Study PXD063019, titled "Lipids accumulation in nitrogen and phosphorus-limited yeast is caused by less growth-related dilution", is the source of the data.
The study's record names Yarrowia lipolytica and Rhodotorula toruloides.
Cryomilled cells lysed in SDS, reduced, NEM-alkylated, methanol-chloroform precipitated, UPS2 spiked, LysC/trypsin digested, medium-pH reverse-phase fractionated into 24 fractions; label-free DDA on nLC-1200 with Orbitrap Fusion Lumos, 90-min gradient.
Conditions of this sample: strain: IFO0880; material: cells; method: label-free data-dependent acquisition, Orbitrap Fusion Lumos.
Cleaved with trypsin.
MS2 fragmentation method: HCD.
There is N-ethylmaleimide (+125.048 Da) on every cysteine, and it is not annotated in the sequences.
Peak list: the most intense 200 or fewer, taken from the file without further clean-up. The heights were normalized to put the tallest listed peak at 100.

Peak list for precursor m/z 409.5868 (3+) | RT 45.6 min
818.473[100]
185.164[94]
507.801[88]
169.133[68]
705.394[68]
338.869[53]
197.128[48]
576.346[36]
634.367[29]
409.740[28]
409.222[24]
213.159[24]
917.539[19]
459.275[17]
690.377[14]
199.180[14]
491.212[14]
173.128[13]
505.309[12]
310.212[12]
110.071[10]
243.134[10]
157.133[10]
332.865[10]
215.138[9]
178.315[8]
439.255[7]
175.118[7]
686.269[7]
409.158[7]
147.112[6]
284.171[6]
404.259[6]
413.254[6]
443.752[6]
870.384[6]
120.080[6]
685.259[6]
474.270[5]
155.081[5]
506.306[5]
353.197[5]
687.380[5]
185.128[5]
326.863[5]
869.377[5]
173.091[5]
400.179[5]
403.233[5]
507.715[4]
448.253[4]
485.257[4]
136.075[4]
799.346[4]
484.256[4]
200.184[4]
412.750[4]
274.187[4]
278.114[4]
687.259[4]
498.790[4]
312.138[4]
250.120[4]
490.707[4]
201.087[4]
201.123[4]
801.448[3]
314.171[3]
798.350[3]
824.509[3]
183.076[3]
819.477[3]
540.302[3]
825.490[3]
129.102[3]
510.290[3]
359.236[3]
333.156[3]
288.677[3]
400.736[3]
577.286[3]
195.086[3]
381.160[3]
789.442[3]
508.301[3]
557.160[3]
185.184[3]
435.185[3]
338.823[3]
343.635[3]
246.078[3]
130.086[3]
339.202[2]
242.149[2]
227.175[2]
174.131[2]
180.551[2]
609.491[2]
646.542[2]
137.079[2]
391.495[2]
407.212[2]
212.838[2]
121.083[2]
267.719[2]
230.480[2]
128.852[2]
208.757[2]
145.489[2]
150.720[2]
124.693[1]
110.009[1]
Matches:
1. LVPVLEATTRK (very high)
PTMs: none | Chemical formula: C55H99N15O16 | Theoretical neutral mass: 1225.7394 Da | Precursor mass error: -0.7 ppm | Explained intensity: 65% | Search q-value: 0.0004 | Order not shown by the fragments: L1-V2, T9-R10
Labelled peaks: 147.112 y(1), 404.259 y(3), 505.309 y(4), 576.346 y(5), 288.677 y(5)^2, 705.394 y(6), 353.197 y(6)^2, 818.473 y(7), 917.539 y(8), 459.275 y(8)^2, 507.801 y(9)^2, 338.869 y(9)^3, 213.159 b(2), 310.212 b(3), 129.102 y(1)-H2O, 130.086 y(1)-NH3, 687.380 y(6)-H2O, 801.448 y(7)-NH3, 400.736 y(7)-H2O^2, 498.790 y(9)-H2O^2, 185.164 a(2), 155.081 int. AT-H2O, 169.133 int. VP-CO, 173.091 int. AT, 183.076 int. EA-H2O, 197.128 int. VP, 201.087 int. EA, 215.138 int. LE-CO, 243.134 int. LE, 314.171 int. LEA, 439.255 int. PVLE, 510.290 int. PVLEA, 339.202 y(9)^3 isotope, 508.301 y(9)^2 isotope, 819.477 y(7) isotope